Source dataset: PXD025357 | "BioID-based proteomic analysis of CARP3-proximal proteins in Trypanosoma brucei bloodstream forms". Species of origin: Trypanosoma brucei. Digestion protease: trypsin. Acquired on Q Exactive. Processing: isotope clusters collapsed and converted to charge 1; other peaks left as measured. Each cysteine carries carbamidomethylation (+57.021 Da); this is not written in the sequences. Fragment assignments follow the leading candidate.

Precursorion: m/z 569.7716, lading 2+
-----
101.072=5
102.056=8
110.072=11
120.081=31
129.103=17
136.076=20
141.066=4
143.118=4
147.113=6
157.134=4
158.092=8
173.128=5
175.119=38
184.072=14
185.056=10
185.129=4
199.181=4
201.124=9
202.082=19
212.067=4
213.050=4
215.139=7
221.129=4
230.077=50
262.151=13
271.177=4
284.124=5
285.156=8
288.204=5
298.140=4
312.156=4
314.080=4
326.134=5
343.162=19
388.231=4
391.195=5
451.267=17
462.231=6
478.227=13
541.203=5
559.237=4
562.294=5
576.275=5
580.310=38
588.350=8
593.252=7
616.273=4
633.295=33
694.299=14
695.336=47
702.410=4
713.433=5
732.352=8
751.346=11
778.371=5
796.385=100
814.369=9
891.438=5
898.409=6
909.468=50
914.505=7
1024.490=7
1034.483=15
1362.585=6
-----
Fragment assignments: 175.119: y1+, 288.204: y2+, 451.267: y3+, 580.310: y4+, 695.336: y5+, 796.385: y6+, 909.468: y7+, 1024.490: y8+, 230.077: b2+, 343.162: b3+, 559.237: b5+, 158.092: y1-NH3+, 271.177: y2-NH3+, 562.294: y4-H2O+, 778.371: y6-H2O+, 212.067: b2-H2O+, 213.050: b2-NH3+, 326.134: b3-NH3+, 202.082: a2+, 215.139: int. LT, 102.056: immonium E, 136.076: immonium Y
Putative IDs:
  NDLTDEYIR (secure, 99%)
Calculated monoisotopic mass: 1137.5302 Da